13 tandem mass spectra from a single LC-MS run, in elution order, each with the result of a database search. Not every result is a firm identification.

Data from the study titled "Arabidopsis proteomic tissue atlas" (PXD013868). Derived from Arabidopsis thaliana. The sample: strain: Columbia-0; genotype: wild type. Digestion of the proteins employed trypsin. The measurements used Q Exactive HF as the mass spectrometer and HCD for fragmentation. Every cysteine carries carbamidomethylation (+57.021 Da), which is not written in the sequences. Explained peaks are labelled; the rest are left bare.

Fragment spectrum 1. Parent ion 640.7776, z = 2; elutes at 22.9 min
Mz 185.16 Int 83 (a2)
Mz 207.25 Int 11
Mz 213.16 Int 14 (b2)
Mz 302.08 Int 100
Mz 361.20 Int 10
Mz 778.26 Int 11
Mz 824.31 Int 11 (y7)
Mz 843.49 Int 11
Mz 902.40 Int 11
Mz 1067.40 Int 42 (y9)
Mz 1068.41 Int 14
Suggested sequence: LVENCTDEGDK with an M+1 precursor
Estimated confidence: low

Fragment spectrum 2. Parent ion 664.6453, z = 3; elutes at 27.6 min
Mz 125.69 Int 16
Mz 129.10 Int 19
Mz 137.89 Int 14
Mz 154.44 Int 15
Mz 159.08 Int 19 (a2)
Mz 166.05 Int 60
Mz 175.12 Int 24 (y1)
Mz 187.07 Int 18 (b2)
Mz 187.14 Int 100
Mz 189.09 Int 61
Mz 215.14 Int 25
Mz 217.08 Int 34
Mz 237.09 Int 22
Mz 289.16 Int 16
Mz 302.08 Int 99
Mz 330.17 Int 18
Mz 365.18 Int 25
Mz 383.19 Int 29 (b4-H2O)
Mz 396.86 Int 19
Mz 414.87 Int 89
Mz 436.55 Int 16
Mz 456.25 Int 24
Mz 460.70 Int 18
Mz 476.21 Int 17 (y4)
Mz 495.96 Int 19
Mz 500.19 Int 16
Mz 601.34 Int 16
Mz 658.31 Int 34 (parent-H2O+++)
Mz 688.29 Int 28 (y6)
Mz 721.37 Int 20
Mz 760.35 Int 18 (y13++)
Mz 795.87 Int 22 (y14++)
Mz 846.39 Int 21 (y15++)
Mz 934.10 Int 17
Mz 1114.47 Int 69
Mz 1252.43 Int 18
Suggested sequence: EGLTADETTKKEPDDADR with an M+1 precursor
Estimated confidence: fairly high

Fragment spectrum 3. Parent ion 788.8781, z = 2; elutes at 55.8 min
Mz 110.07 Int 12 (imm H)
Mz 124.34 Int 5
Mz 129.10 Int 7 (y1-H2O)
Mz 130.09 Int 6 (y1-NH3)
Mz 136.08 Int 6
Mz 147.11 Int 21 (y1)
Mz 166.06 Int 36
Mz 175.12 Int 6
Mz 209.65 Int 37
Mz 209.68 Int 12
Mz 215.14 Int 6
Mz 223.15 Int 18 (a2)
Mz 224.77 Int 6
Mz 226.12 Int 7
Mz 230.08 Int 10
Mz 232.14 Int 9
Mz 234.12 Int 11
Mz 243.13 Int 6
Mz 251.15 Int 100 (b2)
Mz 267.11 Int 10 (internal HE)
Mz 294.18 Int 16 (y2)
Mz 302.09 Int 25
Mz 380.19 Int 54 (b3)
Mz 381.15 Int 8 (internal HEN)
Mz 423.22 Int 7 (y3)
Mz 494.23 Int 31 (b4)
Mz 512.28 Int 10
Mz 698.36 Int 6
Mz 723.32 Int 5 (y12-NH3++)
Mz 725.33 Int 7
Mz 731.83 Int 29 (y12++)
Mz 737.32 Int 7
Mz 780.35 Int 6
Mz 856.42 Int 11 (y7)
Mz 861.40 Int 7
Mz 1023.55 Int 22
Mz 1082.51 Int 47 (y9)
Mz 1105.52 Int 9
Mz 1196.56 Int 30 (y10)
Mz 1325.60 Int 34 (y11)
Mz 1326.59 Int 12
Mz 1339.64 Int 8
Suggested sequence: IHENPETGFQEFK with an M+1 precursor
Estimated confidence: high

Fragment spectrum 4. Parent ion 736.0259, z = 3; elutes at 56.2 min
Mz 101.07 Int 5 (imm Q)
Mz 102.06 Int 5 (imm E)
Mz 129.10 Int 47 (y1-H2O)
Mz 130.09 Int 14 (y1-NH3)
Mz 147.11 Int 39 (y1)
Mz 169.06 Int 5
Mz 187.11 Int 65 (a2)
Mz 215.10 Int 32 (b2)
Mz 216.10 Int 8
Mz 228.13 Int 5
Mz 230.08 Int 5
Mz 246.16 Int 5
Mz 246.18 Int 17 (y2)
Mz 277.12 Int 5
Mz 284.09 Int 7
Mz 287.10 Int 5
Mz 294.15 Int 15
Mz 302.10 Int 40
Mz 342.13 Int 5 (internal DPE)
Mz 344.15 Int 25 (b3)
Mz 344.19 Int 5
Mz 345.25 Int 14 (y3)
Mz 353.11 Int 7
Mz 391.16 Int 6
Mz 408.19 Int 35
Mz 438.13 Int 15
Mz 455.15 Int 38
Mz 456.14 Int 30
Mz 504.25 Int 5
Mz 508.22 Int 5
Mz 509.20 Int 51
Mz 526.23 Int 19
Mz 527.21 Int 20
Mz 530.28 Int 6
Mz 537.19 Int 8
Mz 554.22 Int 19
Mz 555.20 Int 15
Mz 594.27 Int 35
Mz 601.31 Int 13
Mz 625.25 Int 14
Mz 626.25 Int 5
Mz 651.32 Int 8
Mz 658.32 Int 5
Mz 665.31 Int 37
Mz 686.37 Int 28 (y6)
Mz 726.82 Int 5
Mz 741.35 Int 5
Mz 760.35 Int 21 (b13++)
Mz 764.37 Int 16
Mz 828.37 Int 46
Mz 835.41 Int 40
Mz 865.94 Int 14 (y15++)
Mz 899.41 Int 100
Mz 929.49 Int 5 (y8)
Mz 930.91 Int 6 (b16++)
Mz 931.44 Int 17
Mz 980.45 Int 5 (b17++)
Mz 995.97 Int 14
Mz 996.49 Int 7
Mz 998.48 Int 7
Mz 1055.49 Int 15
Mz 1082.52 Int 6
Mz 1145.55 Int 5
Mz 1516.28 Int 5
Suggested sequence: DVEMKDTLQSEKDPEDVVK with an M+1 precursor
Estimated confidence: high

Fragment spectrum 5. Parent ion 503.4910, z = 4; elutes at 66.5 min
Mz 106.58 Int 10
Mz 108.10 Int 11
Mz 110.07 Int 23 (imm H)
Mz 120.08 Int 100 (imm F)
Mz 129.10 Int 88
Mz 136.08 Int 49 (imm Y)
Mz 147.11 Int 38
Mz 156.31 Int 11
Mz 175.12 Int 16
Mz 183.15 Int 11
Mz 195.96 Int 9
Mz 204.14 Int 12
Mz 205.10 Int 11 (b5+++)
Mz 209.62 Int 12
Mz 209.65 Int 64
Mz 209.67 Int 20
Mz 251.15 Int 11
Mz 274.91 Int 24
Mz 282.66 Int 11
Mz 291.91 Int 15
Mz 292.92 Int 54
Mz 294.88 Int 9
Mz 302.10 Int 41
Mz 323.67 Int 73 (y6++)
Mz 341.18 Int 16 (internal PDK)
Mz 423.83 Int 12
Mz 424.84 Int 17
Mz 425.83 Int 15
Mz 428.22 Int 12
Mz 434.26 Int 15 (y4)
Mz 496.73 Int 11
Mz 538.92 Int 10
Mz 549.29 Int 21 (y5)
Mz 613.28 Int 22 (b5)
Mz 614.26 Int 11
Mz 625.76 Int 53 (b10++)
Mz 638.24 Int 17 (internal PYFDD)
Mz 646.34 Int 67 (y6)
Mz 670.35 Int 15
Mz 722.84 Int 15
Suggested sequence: KAM(+15.99)EHPYFDDLPDKSSL with an M+2 precursor
Estimated confidence: fairly high

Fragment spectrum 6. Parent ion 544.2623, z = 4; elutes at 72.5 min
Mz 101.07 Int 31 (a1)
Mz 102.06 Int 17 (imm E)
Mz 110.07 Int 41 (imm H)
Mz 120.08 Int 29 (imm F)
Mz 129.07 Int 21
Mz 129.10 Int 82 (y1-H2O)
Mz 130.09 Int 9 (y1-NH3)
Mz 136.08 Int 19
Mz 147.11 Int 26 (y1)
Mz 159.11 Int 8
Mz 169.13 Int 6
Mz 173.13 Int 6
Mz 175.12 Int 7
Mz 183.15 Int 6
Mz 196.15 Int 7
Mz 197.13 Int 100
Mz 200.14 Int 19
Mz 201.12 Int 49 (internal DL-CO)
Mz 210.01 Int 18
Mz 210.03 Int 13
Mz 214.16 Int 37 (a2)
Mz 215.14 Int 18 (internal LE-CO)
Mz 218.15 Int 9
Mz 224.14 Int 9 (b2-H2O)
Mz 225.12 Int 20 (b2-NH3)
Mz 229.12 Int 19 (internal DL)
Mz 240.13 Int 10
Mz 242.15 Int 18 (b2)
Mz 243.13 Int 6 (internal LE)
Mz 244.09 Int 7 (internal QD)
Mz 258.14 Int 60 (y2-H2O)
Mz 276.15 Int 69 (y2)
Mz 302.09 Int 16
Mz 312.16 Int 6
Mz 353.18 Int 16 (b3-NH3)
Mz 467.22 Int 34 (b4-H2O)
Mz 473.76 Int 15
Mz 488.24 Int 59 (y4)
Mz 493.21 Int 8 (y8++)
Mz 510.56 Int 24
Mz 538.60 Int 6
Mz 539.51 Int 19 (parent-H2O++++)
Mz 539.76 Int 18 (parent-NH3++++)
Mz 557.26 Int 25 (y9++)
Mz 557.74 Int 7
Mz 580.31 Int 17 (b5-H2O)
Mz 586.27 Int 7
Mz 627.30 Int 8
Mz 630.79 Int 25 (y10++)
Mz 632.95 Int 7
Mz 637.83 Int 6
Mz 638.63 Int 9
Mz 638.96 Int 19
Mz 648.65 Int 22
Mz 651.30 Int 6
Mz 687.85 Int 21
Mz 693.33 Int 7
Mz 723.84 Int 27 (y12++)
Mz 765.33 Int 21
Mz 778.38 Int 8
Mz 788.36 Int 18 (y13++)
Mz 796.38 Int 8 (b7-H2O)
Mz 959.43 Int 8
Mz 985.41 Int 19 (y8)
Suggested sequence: QIQDLESVFKECAHPDEK with an M+1 precursor
Estimated confidence: high

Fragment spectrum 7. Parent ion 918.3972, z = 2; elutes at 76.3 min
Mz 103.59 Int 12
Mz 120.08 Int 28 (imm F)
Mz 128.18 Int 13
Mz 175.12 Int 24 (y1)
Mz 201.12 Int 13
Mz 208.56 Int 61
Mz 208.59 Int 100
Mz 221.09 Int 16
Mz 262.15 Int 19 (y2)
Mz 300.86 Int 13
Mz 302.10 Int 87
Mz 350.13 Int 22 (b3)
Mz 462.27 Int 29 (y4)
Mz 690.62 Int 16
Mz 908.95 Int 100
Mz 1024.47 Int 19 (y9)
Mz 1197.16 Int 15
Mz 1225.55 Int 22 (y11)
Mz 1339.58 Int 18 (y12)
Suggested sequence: FDSFNSNNN(+0.98)DAFSLSR
Estimated confidence: low
Other contenders: FDSFNSNN(+0.98)NDAFSLSR (low)
These differ only in where the modification sits.

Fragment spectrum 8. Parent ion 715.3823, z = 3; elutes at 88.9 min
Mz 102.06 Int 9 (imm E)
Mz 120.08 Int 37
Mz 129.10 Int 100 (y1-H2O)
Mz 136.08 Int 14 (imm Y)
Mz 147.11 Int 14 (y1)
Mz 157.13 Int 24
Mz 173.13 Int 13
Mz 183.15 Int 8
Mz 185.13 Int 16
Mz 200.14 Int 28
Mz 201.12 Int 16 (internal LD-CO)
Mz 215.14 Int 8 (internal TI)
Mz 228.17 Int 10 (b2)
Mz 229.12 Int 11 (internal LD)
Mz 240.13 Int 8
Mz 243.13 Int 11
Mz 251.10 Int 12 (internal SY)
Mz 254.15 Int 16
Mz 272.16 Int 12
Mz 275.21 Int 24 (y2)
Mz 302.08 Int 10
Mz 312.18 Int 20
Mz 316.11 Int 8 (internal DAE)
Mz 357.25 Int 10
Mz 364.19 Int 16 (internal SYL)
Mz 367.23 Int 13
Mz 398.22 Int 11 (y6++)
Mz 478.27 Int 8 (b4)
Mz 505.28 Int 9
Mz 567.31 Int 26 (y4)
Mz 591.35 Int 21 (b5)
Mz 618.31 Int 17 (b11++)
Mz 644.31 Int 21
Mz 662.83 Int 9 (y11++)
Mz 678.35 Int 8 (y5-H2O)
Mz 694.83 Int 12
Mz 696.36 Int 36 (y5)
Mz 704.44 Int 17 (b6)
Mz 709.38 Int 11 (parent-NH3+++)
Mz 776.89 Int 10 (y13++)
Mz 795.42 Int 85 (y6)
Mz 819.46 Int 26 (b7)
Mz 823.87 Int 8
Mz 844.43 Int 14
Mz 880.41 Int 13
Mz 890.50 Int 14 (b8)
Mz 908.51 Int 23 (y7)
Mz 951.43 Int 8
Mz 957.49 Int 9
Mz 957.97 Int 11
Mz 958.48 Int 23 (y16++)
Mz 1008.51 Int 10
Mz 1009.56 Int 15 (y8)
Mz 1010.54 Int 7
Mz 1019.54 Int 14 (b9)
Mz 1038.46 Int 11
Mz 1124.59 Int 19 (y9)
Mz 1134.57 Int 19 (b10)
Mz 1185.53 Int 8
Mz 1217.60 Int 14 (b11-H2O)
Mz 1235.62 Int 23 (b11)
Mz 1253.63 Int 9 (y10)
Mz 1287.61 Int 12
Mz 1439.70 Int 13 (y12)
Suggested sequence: KVSYLLDAEDTIVEYEKK with an M+1 precursor
Estimated confidence: high

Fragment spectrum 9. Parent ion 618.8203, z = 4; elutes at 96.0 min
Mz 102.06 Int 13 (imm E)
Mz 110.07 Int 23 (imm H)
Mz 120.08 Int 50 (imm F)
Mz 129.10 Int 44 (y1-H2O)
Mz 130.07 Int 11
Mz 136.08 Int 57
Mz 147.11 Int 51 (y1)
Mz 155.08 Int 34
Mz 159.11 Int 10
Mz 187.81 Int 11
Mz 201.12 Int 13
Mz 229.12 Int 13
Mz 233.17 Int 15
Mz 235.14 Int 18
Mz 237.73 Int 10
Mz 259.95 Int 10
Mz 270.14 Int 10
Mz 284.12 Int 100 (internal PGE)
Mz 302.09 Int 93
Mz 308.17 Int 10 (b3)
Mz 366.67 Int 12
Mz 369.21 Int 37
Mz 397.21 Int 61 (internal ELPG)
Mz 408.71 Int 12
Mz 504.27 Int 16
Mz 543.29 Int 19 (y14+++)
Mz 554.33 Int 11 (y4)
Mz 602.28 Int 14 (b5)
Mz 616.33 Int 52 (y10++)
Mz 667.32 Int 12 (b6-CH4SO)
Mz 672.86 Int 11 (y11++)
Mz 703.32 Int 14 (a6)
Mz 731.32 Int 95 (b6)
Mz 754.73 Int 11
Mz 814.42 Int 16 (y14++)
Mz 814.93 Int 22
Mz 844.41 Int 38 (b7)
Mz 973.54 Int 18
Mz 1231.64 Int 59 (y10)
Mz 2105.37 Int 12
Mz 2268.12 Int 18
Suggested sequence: AVHFM(+15.99)ELPGEIPNSELHFFIK with an M+1 precursor
Estimated confidence: fairly high

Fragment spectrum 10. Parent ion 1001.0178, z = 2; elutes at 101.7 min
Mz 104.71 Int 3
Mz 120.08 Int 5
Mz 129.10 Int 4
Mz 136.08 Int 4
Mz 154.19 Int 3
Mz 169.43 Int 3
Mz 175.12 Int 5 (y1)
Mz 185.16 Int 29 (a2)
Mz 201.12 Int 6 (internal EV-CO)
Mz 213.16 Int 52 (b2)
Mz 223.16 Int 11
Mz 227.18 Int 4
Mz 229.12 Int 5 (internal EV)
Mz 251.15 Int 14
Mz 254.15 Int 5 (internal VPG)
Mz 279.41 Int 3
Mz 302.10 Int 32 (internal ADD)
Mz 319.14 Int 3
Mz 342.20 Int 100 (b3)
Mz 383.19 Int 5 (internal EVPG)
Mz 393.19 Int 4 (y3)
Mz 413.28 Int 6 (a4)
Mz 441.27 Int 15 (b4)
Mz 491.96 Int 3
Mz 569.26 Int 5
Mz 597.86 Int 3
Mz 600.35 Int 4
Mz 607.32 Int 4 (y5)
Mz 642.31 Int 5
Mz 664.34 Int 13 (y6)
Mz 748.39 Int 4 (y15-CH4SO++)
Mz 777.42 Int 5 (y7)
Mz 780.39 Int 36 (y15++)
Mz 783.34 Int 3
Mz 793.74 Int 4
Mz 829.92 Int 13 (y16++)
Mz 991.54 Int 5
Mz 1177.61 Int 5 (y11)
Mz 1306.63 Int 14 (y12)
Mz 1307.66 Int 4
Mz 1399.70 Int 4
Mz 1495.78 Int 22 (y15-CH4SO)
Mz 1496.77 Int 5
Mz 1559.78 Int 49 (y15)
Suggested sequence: VIEVPGVEADDVIGTLAM(+15.99)R with an M+1 precursor
Estimated confidence: high

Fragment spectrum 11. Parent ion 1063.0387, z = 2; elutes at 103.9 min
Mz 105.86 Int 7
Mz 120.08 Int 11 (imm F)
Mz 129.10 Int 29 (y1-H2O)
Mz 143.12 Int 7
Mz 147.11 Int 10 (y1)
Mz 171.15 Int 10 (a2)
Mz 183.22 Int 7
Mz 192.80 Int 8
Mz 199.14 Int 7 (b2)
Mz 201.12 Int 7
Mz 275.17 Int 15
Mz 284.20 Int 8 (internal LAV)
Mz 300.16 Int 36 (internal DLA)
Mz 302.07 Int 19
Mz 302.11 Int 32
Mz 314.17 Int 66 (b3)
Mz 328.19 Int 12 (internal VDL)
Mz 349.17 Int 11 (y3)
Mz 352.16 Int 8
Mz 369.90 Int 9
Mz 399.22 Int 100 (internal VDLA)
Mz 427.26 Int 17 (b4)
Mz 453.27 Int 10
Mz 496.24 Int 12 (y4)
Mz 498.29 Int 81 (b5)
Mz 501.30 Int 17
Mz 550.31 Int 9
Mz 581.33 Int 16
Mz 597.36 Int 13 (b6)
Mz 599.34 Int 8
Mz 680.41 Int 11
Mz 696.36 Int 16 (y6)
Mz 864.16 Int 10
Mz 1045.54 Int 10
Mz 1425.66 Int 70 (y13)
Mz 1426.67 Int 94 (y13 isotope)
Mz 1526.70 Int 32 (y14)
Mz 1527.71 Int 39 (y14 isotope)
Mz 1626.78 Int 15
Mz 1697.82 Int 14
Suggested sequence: VVDLAVTPDGESMITVFSDK with an M+2 precursor
Estimated confidence: high

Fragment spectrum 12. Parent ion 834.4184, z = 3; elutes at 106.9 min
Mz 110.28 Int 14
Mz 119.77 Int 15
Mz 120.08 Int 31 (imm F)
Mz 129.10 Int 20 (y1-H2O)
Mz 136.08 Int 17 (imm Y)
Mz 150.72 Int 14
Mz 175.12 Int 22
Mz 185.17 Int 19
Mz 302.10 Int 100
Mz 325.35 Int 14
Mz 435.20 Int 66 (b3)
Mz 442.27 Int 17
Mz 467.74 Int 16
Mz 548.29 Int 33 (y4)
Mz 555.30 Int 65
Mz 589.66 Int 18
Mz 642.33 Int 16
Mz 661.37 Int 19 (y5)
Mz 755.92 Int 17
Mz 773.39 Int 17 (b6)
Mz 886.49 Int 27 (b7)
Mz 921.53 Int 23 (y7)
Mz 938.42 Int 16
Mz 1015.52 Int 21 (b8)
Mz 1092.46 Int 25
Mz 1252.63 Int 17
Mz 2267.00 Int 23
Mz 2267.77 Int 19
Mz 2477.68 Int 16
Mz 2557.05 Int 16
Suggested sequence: DRYPQLIEGGSEAYFLLICQK with an M+1 precursor
Estimated confidence: fairly high

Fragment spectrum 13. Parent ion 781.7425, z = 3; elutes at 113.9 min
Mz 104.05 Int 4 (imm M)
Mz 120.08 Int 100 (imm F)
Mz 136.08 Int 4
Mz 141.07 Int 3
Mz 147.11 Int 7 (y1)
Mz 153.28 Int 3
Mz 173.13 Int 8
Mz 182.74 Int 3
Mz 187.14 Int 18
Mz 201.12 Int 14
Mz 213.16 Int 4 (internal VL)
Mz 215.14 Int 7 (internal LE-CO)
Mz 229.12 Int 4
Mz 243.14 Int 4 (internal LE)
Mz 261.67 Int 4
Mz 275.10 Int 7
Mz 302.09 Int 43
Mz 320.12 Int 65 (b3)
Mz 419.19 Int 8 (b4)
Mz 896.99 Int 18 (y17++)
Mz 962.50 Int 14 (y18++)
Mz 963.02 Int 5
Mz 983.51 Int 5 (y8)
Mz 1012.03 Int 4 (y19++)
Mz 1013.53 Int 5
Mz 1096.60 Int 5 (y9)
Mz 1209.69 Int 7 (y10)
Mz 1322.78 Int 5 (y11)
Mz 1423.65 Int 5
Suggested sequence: DGFVMGEGAGVLLLEELEHAKK with an M+1 precursor
Estimated confidence: fairly high